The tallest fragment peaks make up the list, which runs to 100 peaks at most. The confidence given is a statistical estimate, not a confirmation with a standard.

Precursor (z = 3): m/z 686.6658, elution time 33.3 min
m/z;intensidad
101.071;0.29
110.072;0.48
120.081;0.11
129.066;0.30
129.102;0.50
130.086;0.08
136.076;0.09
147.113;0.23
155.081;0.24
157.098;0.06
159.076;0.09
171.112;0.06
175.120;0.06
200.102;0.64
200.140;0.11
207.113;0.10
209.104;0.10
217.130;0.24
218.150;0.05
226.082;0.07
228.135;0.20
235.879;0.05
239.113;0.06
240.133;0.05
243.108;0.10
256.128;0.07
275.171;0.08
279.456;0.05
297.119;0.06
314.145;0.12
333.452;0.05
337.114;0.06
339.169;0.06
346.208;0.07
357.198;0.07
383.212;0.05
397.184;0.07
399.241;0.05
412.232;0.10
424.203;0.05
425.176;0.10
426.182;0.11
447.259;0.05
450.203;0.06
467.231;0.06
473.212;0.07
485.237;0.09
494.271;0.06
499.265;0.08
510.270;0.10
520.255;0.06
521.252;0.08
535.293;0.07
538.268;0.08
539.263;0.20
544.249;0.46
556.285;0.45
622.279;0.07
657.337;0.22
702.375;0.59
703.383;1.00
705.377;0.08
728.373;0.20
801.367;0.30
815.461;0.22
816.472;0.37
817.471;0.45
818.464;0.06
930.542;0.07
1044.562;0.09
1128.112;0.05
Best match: SFTHAIATTGGGGVNMGSHQK
Probability correct: 0.99
Alternatives: none
Modified residues: none
Molecular formula: C86H136N28O29S
Monoisotopic mass: 2056.9749 Da
Matched intensity: 36%
Bond coverage: 10 of 20
Species: Felis catus
Precursor neutral mass: 2056.976 Da
Residues whose order the peaks leave open: S1-H4, T8-V14, N15-M16
Explained peaks: 129.102 = y1-H2O, 110.072 = imm. H, 544.249 = b5, 556.285 = y5, 801.367 = y7, 101.071 = imm. Q, 147.113 = y1, 657.337 = b6, 728.373 = b7, 539.263 = y5-NH3, 120.081 = imm. F, 207.113 = a2, 412.232 = y3, 485.237 = b10-H2O 2+, 275.171 = y2, 538.268 = y5-H2O, 130.086 = y1-NH3, 499.265 = y4, 473.212 = b4
Apparently also in the isolation window: GAAQNIIPASTGAAK, charge 2, m/z 685.38; its peaks: 129.066 = b2, 200.102 = b3, 218.150 = y2, 346.208 = y4, 447.259 = y5, 702.375 = y8, 815.461 = y9

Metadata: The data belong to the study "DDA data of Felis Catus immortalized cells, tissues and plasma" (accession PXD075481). In terms of species, the sample is from Felis catus. Sample details: material: brain tissue; health: healthy. The proteins had been digested by trypsin. Fragmentation by HCD; spectra measured on Q Exactive HF.